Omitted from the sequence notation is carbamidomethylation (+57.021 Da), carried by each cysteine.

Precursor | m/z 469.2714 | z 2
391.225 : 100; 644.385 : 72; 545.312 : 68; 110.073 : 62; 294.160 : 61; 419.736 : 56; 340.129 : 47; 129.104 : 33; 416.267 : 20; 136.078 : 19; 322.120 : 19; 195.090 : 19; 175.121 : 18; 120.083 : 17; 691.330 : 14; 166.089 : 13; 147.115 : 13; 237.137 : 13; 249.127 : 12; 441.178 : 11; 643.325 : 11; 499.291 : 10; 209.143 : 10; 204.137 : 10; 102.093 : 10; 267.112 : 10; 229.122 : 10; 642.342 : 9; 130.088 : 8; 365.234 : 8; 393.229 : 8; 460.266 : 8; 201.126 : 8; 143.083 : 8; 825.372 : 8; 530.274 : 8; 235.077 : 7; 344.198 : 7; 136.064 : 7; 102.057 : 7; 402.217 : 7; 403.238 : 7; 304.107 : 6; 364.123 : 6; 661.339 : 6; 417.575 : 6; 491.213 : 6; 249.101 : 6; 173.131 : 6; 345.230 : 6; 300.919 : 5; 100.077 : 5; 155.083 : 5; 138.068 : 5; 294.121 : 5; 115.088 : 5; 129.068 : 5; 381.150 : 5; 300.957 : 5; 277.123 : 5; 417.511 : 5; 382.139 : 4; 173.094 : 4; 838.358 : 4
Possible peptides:
1. VGHVEAGLR: 99%
Modifications: none | Chemical formula: C40H68N14O12 | Error: +15.1 ppm
Labelled peaks: 102.057 [imm(E)], 110.073 [imm(H)], 129.068 [AG internal], 129.104 [a2], 175.121 [y1], 195.090 [GH internal], 201.126 [VE-CO internal], 209.143 [HV-CO internal], 229.122 [VE internal], 237.137 [HV internal], 294.160 [b3], 345.230 [y3], 365.234 [a4], 391.225 [y7²⁺], 393.229 [b4], 416.267 [y4], 419.736 [y8²⁺], 460.266 [precursor-H2O²⁺], 545.312 [y5], 644.385 [y6]

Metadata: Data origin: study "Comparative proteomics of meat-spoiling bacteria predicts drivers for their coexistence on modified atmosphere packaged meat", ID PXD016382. The proteins underwent trypsin digestion. Measured on Q Exactive HF-X (HCD).